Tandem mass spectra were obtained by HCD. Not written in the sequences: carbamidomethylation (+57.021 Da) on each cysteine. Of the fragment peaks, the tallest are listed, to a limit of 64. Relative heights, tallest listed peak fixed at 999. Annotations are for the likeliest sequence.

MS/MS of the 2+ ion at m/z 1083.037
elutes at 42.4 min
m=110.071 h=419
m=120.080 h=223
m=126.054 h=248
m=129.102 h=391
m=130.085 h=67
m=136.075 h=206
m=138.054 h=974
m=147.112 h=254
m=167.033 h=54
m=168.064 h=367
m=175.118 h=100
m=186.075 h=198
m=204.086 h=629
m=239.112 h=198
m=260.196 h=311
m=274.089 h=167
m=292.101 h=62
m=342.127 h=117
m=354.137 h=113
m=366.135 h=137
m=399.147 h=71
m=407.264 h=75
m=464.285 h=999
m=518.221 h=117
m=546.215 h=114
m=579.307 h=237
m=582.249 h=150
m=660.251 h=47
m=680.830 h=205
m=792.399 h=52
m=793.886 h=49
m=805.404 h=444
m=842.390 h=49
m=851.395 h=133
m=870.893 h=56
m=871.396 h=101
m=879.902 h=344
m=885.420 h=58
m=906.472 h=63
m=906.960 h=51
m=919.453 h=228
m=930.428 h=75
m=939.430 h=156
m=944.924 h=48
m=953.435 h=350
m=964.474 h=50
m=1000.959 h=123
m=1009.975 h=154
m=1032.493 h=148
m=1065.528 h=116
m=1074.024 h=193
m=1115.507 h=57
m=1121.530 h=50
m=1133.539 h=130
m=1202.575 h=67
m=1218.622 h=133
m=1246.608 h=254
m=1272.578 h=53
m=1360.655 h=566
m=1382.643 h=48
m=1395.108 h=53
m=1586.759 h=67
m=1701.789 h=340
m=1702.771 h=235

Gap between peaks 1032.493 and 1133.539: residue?
The distance between the peaks is 101.046, which fits the residue mass of threonine (T), 101.048.

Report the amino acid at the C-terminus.
The residue is lysine (K).

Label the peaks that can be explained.
immonium H at 110.071, immonium F at 120.080, y1-H2O at 129.102, y1-NH3 at 130.085, y1 at 147.112, b2 at 239.112, y2 at 260.196, internal PED at 342.127, b3 at 354.137, internal PEDG at 399.147, y3 at 407.264, y4 at 464.285, internal PEDGF at 546.215, y5 at 579.307, b5 at 582.249, b11^2+ at 680.830, y13^2+ at 792.399, b13^2+ at 793.886, y7 at 805.404, b14-H2O^2+ at 842.390, b14^2+ at 851.395, b15-H2O^2+ at 870.893, b15-NH3^2+ at 871.396, b15^2+ at 879.902, b7 at 885.420, y15^2+ at 906.472, y8 at 919.453, b16-NH3^2+ at 944.924, b16^2+ at 953.435, b17-H2O^2+ at 1000.959, b17^2+ at 1009.975, b8 at 1032.493, p-H2O^2+ at 1074.024, b9-H2O at 1115.507, b9 at 1133.539, a10 at 1218.622, b10 at 1246.608, b11 at 1360.655, b13 at 1586.759, b14 at 1701.789

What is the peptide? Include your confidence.
#1 HTDLDRFFTINPEDGFIK (prob. 99%)